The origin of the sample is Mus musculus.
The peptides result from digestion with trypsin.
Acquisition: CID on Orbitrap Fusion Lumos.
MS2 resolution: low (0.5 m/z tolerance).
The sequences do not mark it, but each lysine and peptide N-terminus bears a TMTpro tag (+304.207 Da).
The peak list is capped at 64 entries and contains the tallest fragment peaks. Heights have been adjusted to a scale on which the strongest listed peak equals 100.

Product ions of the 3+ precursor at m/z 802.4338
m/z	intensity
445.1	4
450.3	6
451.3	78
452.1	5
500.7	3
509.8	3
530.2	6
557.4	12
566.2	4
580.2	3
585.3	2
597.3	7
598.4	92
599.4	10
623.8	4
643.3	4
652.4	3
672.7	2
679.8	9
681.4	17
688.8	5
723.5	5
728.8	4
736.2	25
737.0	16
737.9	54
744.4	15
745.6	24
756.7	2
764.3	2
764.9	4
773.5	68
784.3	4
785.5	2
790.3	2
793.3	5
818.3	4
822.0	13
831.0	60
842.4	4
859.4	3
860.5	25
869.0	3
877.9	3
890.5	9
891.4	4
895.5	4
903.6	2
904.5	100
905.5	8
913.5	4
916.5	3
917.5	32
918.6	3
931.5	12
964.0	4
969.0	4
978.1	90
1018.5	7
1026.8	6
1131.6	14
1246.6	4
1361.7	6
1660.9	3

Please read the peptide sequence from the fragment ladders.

The precursor ion at m/z 802.4338 carries charge 3+, so its neutral mass is 2404.280 Da.

y ladder (C-terminus first), start = water + proton (19.018):
y1 451.3: +432.3 = K(+304.21)
y2 598.4: +147.1 = F
y3 745.6: +147.2 = F
y4 860.5: +114.9 = D
y5 931.5: +71.0 = A
From the last y ion to the whole peptide (MH+): 1473.8 = residues not identified by this step

The b series is read from the N-terminus and starts from a proton (1.007):
b? 818.3: +817.3 = residues not identified by this step
b? 917.5: +99.2 = V
b? 1018.5: +101.0 = T
b? 1131.6: +113.1 = L/I
b? 1246.6: +115.0 = D
b? 1361.7: +115.1 = D
b? 1660.9: +299.2 = a gap that could be L/I + W
From: last b ion; to: whole peptide (MH+ - H2O); difference: 726.4 = residues not identified by this step

Given the precursor mass, the b ion at 1361.7 and the y ion at 931.5 break bonds that are 113.1 apart: L/I

So far the sequence reads {817.3}VTLDDLADFFK, with masses in place of the unread parts. L = Leu or Ile.

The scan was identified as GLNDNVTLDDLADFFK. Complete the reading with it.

817.3 = (+304.21)-GLNDN (calculated 817.425)
The peptide's calculated mass is 2404.277 Da.

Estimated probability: 99%
What each peak is:
904.5 b14^2+
598.4 y2
978.1 b15^2+
451.3 y1
773.5 b12^2+
831.0 b13^2+
737.9 b11^2+
917.5 b6
860.5 y4
736.2 y10-H2O^2+ or y10-NH3^2+
745.6 y3
681.4 b10^2+
1131.6 b8
822.0 b13-H2O^2+
931.5 y5
557.4 b8-H2O^2+
599.4 y2 M+1
1018.5 b7
1361.7 b10
452.1 y1 M+1
566.2 b8^2+
1246.6 b9
969.0 b15-H2O^2+
913.5 y5-H2O
623.8 b9^2+
895.5 b14-H2O^2+
818.3 b5
1660.9 b13
918.6 b6 M+1